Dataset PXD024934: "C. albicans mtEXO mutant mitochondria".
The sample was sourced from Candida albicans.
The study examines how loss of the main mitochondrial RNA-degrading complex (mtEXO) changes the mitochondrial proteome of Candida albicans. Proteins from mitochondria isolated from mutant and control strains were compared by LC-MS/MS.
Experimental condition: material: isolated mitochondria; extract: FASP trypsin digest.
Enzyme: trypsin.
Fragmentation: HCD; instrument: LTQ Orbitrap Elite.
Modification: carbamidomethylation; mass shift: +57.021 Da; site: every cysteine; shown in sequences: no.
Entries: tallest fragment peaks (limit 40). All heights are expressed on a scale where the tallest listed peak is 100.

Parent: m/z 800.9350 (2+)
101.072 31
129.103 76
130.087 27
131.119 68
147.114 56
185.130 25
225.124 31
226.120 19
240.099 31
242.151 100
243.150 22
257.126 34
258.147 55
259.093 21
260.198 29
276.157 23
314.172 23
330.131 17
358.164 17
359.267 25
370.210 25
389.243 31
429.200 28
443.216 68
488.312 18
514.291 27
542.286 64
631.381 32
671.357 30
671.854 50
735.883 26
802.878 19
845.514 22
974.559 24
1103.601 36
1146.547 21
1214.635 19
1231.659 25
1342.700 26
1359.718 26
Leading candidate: LQQQEETINKLEK
Estimated probability: 99%
Chemical formula: C68H117N19O25 | Calculated monoisotopic mass: 1599.8468 Da | Cleavages seen: 9 of 12 | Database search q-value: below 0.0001 | Neutral mass: 1599.855 Da | Order taken from the database: L1-Q2, T7-I8, N9-K10
Explained peaks:
- immonium Q, 101.07
- y1-H2O, 129.10
- y1-NH3, 130.09
- y1, 147.11
- b2-NH3, 225.12
- b2, 242.15
- internal QQ, 257.13
- y2-H2O, 258.15
- internal EE, 259.09
- y2, 276.16
- b3, 370.21
- y3, 389.24
- y5, 631.38
- y11-H2O 2+, 671.36
- y11-NH3 2+, 671.85
- y12-NH3 2+, 735.88
- y7, 845.51
- y8, 974.56
- y9, 1103.60
- y10-NH3, 1214.64
- y10, 1231.66
- y11-NH3, 1342.70
- y11, 1359.72